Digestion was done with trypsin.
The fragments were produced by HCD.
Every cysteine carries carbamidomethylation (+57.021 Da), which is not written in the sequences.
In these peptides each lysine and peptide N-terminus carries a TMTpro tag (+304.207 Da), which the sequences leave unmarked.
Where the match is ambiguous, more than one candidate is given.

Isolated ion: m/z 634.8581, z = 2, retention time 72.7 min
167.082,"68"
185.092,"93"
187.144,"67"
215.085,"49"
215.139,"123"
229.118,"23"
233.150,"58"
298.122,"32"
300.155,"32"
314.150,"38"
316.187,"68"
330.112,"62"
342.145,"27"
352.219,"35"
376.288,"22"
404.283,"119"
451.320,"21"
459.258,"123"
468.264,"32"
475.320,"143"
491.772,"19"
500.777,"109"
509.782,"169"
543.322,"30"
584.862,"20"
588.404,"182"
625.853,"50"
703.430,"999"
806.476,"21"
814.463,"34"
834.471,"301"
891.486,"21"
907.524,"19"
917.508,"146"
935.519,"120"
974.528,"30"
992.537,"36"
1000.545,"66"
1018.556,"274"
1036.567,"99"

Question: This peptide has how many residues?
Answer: The peptide has 9 residues.

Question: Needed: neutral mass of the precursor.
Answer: The value is 1267.702 Da, the product of (m/z − 1.00728) and 2.

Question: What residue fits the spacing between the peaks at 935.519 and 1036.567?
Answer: Here the gap is 101.048, a match for threonine (T) with its residue mass of 101.048.

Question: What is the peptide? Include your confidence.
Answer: VALDMTTLT (secure, 99%)

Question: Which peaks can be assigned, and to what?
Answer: 215.139 (y(2)-H2O), 229.118 (internal-LD), 233.150 (y(2)), 300.155 (internal-ALD), 316.187 (y(3)-H2O), 376.288 (a(1)), 404.283 (b(1)), 475.320 (b(2)), 588.404 (b(3)), 625.853 (p-H2O^2+), 703.430 (b(4)), 806.476 (a(5)), 834.471 (b(5)), 907.524 (a(6)), 917.508 (b(6)-H2O), 935.519 (b(6)), 1018.556 (b(7)-H2O), 1036.567 (b(7))

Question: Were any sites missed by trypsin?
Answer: Zero.

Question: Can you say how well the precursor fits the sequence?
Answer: m/z (calc) = 634.8582; error = -0.1 ppm.

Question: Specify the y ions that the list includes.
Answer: y2.